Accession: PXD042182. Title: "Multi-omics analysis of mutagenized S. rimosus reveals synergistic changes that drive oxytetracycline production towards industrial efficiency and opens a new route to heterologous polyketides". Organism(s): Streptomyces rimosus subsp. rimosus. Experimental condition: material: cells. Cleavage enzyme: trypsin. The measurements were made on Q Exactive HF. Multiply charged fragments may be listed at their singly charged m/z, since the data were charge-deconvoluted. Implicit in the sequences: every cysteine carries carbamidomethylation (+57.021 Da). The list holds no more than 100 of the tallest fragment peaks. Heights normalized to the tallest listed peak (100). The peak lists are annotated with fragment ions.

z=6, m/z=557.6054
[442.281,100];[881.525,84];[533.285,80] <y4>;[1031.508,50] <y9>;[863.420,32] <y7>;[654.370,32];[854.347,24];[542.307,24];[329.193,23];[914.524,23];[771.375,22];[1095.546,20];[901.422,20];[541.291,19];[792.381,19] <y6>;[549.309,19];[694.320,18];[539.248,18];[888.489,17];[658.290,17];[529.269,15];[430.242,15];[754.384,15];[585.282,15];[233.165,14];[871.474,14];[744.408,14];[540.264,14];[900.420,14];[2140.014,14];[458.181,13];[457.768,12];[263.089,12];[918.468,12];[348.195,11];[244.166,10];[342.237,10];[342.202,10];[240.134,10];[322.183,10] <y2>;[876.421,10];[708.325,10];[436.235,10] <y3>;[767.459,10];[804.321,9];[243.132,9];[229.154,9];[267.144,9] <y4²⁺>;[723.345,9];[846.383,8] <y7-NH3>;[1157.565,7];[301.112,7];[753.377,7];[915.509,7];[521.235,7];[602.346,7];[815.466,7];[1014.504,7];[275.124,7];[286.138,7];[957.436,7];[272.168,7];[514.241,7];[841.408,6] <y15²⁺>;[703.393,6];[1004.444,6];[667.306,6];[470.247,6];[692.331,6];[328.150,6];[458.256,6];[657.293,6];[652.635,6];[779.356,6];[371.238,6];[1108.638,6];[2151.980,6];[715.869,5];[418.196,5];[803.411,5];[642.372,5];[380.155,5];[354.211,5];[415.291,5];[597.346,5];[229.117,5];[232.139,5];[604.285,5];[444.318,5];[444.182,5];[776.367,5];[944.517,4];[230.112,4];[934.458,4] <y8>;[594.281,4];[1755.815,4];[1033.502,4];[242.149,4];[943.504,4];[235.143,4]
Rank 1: AAALAEAHGLEVSAHCAPHAHAHPAACVPNFR, 90%
Theoretical neutral mass: 3339.5891 Da
Explained intensity: 18%
Bonds covered: 8 of 31
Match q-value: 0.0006
Source protein: Mandelate racemase (mdlA, A0ABY3YWK1)
Residues: 280-311
Precursor neutral mass: 3339.589 Da
Residues whose order the peaks leave open: A1-A17, P18-H23, C27-V28, F31-R32